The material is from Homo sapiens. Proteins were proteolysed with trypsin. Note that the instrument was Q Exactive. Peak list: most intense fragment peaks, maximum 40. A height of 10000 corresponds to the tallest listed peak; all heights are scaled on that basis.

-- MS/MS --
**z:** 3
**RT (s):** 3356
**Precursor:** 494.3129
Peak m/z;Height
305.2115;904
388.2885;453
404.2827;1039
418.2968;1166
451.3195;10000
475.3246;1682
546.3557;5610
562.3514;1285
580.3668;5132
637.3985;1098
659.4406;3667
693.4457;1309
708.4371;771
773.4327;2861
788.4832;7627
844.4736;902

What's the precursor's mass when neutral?
That works out to 1479.917 Da: (m/z − 1.00728) × 3.

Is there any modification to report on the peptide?
Yes, this peptide carries a TMTpro tag on the N-terminus and a TMTpro tag on K8.

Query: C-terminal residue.
Lysine (K).

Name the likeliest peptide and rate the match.
* [TMTpro]-VAALEIEK[TMTpro] (prob. 90%)
* [TMTpro]-LQLELEK[TMTpro] (prob. 10%)

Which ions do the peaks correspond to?
305.2115 → cleaved tag
404.2827 → b(1)
451.3195 → y(1)
475.3246 → b(2)
546.3557 → b(3)
562.3514 → y(2)-H2O
580.3668 → y(2)
659.4406 → b(4)
693.4457 → y(3)
788.4832 → b(5)

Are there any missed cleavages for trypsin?
No missed sites.

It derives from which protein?
Protein VAC14 homolog (VAC14, Q08AM6), residues 28 to 35.

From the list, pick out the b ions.
b1, b2, b3, b4 and b5.

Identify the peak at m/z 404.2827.
Peak m/z 404.2827 -> b(1): the first residue (V), charge 1+.